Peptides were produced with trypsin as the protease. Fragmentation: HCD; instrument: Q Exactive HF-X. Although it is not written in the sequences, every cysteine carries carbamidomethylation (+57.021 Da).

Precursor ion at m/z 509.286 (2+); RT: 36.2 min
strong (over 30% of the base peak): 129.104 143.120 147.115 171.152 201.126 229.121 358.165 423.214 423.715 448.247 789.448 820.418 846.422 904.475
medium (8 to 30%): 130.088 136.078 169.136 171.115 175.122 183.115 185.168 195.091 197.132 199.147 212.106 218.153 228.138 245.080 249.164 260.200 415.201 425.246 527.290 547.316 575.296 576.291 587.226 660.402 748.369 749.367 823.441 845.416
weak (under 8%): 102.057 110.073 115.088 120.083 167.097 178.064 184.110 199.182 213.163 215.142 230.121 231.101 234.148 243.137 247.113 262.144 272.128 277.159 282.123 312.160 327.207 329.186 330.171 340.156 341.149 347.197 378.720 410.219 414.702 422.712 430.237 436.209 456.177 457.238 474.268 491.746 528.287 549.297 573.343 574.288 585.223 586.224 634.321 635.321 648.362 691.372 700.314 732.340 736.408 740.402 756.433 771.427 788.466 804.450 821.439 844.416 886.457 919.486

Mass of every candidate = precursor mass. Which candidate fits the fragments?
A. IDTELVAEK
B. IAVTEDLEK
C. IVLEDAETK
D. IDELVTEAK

IDELVTEAK, option D. A count of matched b and y ions gives 6 for A, 2 for B, 4 for C and 10 for D.

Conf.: very high, 99%
Fragment assignments: y(1) (147.115), y(2) (218.153), y(3) (347.197), y(4) (448.247), y(5) (547.316), y(6) (660.402), y(7) (789.448), y(8) (904.475), b(2) (229.121), b(3) (358.165), y(1)-18 (129.104), y(1)-17 (130.088), y(3)-18 (329.186), y(4)-18 (430.237), y(8)-18 (886.457), b(3)-18 (340.156), a(2) (201.126), a(3) (330.171), int(DELV) (457.238), imm E (102.057)
Probably co-isolated: VVGDVLSDSK (2+), giving b(2) (199.147), y(2) (234.148), y(4) (436.209), y(5) (549.297), y(6) (648.362), y(8) (820.418), y(9) (919.486)